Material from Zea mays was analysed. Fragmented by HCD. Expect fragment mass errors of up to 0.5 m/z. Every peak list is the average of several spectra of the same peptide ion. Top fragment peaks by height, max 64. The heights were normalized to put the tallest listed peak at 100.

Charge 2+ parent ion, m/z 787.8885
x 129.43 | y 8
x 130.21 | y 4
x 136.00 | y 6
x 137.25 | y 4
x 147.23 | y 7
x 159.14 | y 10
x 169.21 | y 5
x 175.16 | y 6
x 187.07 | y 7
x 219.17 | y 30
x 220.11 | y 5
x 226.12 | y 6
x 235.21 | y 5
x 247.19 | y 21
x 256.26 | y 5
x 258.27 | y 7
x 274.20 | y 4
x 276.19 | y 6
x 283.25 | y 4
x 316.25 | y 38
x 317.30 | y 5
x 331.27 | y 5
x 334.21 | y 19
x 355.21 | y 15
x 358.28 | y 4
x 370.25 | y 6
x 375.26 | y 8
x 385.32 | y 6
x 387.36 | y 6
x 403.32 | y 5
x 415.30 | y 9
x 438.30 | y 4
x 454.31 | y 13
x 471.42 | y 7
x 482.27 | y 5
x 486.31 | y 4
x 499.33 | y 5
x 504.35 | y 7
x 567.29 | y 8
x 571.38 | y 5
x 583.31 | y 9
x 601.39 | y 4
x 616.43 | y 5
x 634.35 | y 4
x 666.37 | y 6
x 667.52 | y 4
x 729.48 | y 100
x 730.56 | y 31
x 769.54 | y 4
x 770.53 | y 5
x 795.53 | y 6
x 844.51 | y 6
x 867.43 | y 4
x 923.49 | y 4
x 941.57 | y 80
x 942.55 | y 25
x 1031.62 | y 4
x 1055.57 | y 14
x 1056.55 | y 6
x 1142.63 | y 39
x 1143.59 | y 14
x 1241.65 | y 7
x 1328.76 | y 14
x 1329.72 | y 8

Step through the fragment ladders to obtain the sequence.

The precursor's neutral mass is 1573.762 Da, given m/z 787.8885 and charge 2+.

y series, C-terminal end first, starting from the mass of water plus a proton (19.018):
y1 147.23: +128.21 = K/Q
y2 276.19: +128.96 = E
y3 375.26: +99.07 = V
y4 504.35: +129.09 = E
y6 729.48: +225.13 = maybe K/Q + P; order not shown
y7 844.51: +115.03 = D
y8 941.57: +97.06 = P
y9 1055.57: +114.00 = N
y10 1142.63: +87.06 = S
y11 1241.65: +99.02 = V
y12 1328.76: +87.11 = S
From the final y ion to the full peptide (MH+): 246.01 = maybe D + M, or F + V, or M(+15.99) + V; order not shown

b series read N-terminus first; origin at a proton (1.007):
b2 247.19: +246.18 = maybe D + M, or F + V, or M(+15.99) + V; order not shown
b3 334.21: +87.02 = S
b? 634.35: +300.14 = maybe H + Y, or N + W; order not shown

Partial sequence: <246.18>SVSNPD<225.13>EVE(K/Q).

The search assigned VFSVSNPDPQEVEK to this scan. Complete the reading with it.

246.18 Da is VF, whose residues add up to 246.137.
225.13 Da is PQ, whose residues add up to 225.111.
Peptide mass: 1573.762 Da (calculated).

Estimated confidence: 99%
Peak identities: 147.23: y1 | 219.17: a2 | 247.19: b2 | 258.27: y2-H2O | 276.19: y2 | 316.25: b3-H2O | 334.21: b3 | 358.28: y3-NH3 | 375.26: y3 | 415.30: b4-H2O | 471.42: y8²⁺ | 486.31: y4-H2O | 504.35: y4 | 616.43: b6-H2O | 634.35: b6 | 729.48: y6 | 730.56: y6 isotope | 844.51: y7 | 923.49: y8-H2O | 941.57: y8 | 942.55: y8 isotope | 1055.57: y9 | 1056.55: y9 isotope | 1142.63: y10 | 1143.59: y10 isotope | 1241.65: y11 | 1328.76: y12 | 1329.72: y12 isotope